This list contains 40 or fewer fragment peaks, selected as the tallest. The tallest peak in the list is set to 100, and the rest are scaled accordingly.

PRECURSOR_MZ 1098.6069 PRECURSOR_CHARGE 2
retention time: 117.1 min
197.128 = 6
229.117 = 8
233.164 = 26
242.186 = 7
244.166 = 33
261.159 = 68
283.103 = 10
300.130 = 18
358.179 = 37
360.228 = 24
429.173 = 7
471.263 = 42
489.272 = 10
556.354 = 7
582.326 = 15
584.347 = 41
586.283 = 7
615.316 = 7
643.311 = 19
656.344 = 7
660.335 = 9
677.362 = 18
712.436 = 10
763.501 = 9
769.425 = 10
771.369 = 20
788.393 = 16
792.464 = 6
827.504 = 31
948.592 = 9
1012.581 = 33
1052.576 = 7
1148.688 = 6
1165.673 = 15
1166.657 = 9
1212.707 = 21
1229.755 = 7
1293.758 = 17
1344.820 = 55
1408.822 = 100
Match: FLVENGQPVTVGQPIM[+15.9949]IIKP
Est. probability: 0.90
Molecular formula: C101H166N24O28S; Calculated mass: 2195.2024 Da; Error: -1.4 ppm; Matched intensity: 84%; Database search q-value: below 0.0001; Source protein: Biotin carboxyl carrier protein of acetyl-CoA carboxylase (CHLRE_17g715250v5, A8JDA7); Precursor neutral mass: 2195.199 Da; Order not shown by the fragments: F1-L2, N5-G6, P8-V9, T10-V11, G12-Q13, P14-I18, K19-P20
Peaks accounted for:
197.128 = 6 <internal-PV>
229.117 = 8 <internal-VE>
233.164 = 26 <a2>
242.186 = 7 <internal-IK>
244.166 = 33 <y2>
261.159 = 68 <b2>
283.103 = 10 <unknown>
300.130 = 18 <internal-NGQ>
358.179 = 37 <internal-PIM[+15.9949]>
360.228 = 24 <b3>
429.173 = 7 <internal-ENGQ>
471.263 = 42 <b4-H2O>
489.272 = 10 <b4>
556.354 = 7 <unknown>
582.326 = 15 <internal-PVTVGQ>
584.347 = 41 <internal-PIM[+15.9949]II>
586.283 = 7 <b5-NH3>
615.316 = 7 <unknown>
643.311 = 19 <b6-NH3>
656.344 = 7 <unknown>
660.335 = 9 <b6>
677.362 = 18 <unknown>
712.436 = 10 <unknown>
763.501 = 9 <unknown>
769.425 = 10 <unknown>
771.369 = 20 <b7-NH3>
788.393 = 16 <b7>
792.464 = 6 <unknown>
827.504 = 31 <y7>
948.592 = 9 <y9-CH4SO>
1012.581 = 33 <y9>
1052.576 = 7 <unknown>
1148.688 = 6 <unknown>
1165.673 = 15 <unknown>
1166.657 = 9 <unknown>
1212.707 = 21 <y11>
1229.755 = 7 <unknown>
1293.758 = 17 <y12-H2O>
1344.820 = 55 <y13-CH4SO>
1408.822 = 100 <y13>

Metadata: This sample is of Chlamydomonas reinhardtii origin. The sample: material: soluble secretome of mating gametes; extract: SDS-PAGE gel slice, tryptic digest. The proteins had been digested by trypsin. Recorded on Orbitrap Fusion.